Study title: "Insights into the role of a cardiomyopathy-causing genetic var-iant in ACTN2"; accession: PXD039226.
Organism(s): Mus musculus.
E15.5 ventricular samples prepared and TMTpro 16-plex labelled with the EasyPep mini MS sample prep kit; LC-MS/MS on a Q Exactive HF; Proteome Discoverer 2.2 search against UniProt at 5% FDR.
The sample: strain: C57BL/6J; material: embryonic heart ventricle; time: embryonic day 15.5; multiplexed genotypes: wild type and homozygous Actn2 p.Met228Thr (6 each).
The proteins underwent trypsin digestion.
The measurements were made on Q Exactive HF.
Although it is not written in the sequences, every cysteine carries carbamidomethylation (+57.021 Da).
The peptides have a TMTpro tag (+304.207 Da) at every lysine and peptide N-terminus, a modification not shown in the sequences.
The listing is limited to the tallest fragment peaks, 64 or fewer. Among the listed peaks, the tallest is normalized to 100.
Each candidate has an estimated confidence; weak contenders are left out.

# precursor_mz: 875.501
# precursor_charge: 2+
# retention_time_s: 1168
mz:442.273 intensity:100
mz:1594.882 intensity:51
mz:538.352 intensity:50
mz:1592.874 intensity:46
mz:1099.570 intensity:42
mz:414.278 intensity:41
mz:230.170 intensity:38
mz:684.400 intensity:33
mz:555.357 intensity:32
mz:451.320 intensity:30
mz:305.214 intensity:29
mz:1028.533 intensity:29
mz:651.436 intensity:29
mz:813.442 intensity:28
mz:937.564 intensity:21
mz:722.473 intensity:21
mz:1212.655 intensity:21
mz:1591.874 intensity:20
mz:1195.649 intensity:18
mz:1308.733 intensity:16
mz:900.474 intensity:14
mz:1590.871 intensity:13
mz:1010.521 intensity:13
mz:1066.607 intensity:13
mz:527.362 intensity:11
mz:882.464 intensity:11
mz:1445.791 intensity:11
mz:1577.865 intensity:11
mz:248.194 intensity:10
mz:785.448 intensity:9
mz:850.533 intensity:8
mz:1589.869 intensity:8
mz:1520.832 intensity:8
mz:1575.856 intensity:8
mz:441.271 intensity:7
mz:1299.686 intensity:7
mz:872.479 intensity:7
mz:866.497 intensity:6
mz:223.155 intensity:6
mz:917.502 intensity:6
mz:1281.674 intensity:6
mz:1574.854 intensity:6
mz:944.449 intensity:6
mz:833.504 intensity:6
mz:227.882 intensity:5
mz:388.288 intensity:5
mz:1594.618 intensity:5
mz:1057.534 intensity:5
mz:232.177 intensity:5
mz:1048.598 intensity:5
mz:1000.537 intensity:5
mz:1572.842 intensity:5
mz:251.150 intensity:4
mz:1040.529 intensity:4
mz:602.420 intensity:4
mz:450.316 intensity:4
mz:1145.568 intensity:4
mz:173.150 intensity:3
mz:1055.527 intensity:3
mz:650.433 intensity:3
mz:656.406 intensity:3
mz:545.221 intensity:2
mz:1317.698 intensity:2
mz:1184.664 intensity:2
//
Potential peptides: {"HIEESQALSK": "99%"}
Elemental formula: C64[13C]14H130N16[15N]4O24
Monoisotopic mass: 1748.9918 Da
From protein: Alpha-fetoprotein (Afp, P02772)
Organism: Mus musculus
Residues the ladder does not order: none
Fragment matches:
y1 451.320
y2 538.352
y3 651.436
y4 722.473
y5 850.533
y6 937.564
y7 1066.607
y8 1195.649
y9 1308.733
b1 442.273
b2 555.357
b3 684.400
b4 813.442
b5 900.474
b6 1028.533
b7 1099.570
b8 1212.655
b9 1299.686
y5-NH3 833.504
y7-H2O 1048.598
b5-H2O 882.464
b6-H2O 1010.521
b9-H2O 1281.674
a1 414.278
a2 527.362
a3 656.406
a4 785.448
a5 872.479
a6 1000.537
a8 1184.664
parent-H2O++ 866.497
intact tag 305.214